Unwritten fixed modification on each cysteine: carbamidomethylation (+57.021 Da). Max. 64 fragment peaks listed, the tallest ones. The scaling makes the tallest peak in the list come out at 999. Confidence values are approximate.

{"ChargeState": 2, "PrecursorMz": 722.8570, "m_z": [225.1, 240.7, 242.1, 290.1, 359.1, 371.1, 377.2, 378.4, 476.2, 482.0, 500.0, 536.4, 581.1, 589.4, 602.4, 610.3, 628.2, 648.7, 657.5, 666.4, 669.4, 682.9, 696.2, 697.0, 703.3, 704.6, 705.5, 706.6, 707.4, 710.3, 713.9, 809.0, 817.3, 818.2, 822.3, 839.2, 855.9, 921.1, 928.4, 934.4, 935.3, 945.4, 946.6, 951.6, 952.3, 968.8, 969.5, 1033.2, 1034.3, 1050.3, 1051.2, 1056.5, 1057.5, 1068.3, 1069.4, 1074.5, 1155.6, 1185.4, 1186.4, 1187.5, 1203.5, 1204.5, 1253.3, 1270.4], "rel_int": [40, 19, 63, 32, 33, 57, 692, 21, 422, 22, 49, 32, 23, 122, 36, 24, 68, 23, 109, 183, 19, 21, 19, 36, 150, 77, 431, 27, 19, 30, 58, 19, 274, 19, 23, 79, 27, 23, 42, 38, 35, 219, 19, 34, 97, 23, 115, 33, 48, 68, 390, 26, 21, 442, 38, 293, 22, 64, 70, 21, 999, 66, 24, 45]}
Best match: IQEEQNNLVSDR
Confidence in the match: confident
Other candidates: none
Chemical formula: C58H97N19O24; Mass error: +2.8 ppm; Explained intensity: 76%; Bonds covered: 11 of 11; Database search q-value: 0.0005; Protein match: OSJNBa0058K23.12 protein (Os04g0619500, A0A0N7KJQ2); Neutral mass: 1443.699 Da; Order not fixed by the main ion series: none
Fragment annotation: 290.1 y2 | 377.2 y3 | 476.2 y4 | 589.4 y5 | 703.3 y6 | 817.3 y7 | 945.4 y8 | 1074.5 y9 | 1203.5 y10 | 602.4 y10^2 | 666.4 y11^2 | 242.1 b2 | 371.1 b3 | 500.0 b4 | 628.2 b5 | 969.5 b8 | 1068.3 b9 | 1155.6 b10 | 1270.4 b11 | 359.1 y3-H2O | 928.4 y8-NH3 | 1056.5 y9-H2O | 1185.4 y10-H2O | 1186.4 y10-NH3 | 657.5 y11-H2O^2 | 225.1 b2-NH3 | 610.3 b5-H2O | 839.2 b7-NH3 | 952.3 b8-NH3 | 713.9 p-H2O^2 | 378.4 y3+i | 818.2 y7+i | 946.6 y8+i | 1069.4 b9+i | 1187.5 y10-NH3+i | 1204.5 y10+i

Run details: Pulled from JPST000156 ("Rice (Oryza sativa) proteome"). The sample was taken from Oryza sativa. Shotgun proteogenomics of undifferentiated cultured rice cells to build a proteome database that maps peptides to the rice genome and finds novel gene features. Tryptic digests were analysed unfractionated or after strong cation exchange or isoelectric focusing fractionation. Recorded for this sample: material: undifferentiated cultured cells; extract: tryptic digest; fraction: SCX fraction 2. Digest: trypsin. Instrument | LTQ Orbitrap. Fragments were measured at unit resolution, so match them within 0.5 m/z.